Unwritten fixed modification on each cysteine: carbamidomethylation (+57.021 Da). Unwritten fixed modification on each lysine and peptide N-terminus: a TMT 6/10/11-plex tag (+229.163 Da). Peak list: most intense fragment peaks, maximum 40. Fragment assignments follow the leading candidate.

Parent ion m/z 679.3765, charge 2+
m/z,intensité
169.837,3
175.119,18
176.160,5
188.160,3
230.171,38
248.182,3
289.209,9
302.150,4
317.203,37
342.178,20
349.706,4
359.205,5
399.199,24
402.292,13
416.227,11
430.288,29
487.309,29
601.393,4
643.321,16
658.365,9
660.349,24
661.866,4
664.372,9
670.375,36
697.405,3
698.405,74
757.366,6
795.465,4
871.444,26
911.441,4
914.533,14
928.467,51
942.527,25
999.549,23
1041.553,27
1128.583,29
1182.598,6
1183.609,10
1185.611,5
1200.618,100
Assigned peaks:
- y1, 175.12
- whole tag, 230.17
- a1, 289.21
- int PFG, 302.15
- b1, 317.20
- y3-NH3, 342.18
- y3, 359.21
- y4-NH3, 399.20
- a2, 402.29
- y4, 416.23
- b2, 430.29
- b3, 487.31
- y6-NH3, 643.32
- y6, 660.35
- precursor-H2O 2+, 670.38
- b5, 698.41
- y7-NH3, 757.37
- b6, 795.47
- y8, 871.44
- y9-NH3, 911.44
- a7, 914.53
- y9, 928.47
- b7, 942.53
- b8, 999.55
- y10, 1041.55
Top candidate: SLGPNPFGPSR
Conf.: 99%
Modified residues: only the fixed ones | Chemical formula: C58[13C]4H97N16[15N]O17 | Calculated mass: 1356.7353 Da | Matched intensity: 74% | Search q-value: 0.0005 | From protein: RRM domain-containing protein (CHLRE_01g026450v5, A8HQ72) | Taxon: Chlamydomonas reinhardtii | Neutral mass: 1356.738 Da | Residues whose order the peaks leave open: P4-N5, P9-S10

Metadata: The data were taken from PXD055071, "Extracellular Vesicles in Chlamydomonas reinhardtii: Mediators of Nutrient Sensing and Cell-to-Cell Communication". The sample was taken from Chlamydomonas reinhardtii. Sample details: material: extracellular vesicles from culture medium. Protease for the digest: trypsin. Instrument: Orbitrap Fusion (fragmentation by HCD).